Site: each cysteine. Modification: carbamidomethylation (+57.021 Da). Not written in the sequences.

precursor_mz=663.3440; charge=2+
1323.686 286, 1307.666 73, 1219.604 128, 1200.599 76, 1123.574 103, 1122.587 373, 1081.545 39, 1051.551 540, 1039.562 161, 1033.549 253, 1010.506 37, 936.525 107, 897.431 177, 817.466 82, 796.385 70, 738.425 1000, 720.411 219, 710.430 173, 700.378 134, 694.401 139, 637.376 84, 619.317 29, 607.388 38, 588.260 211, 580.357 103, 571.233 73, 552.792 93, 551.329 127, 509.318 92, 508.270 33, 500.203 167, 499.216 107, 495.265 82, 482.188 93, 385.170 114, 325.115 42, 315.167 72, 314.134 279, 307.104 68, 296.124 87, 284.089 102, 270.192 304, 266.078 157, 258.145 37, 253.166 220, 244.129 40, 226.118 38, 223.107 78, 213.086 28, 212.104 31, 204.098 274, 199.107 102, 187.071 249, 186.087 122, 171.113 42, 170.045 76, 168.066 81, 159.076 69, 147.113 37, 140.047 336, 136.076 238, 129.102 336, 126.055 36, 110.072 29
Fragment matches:
204.098  y2+
588.260  y6+
270.192  b2+
509.318  b5+
580.357  b6+
637.376  b7+
738.425  b8+
936.525  b10+
1051.551  b11+
1122.587  b12+
186.087  y2-H2O+
187.071  y2-NH3+
571.233  y6-NH3+
253.166  b2-NH3+
720.411  b8-H2O+
817.466  b9-H2O+
1033.549  b11-H2O+
552.792  b12-H2O++
1219.604  b13-NH3+
710.430  a8+
159.076  int. GT
171.113  int. TP-CO
199.107  int. TP
296.124  int. PTD-H2O
314.134  int. PTD
385.170  int. PTDA
499.216  int. PTDAN
Possible peptides:
  LRPAAAGTPTDANA	high, 99%
PTMs: none
Chemical formula: C55H92N18O20
Precursor mass error: -0.1 ppm
Explained intensity: 60%
Cleavages seen: 8 of 13
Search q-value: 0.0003
Protein match: Ig-like domain-containing protein (NEMVEDRAFT_v1g246645, A7SPS4)
Location: 413-426
Species: Nematostella vectensis

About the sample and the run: The sample comes from Nematostella vectensis. Proteolysis: trypsin. MS/MS acquired on Q Exactive. Multiply charged fragments may be listed at their singly charged m/z, since the data were charge-deconvoluted.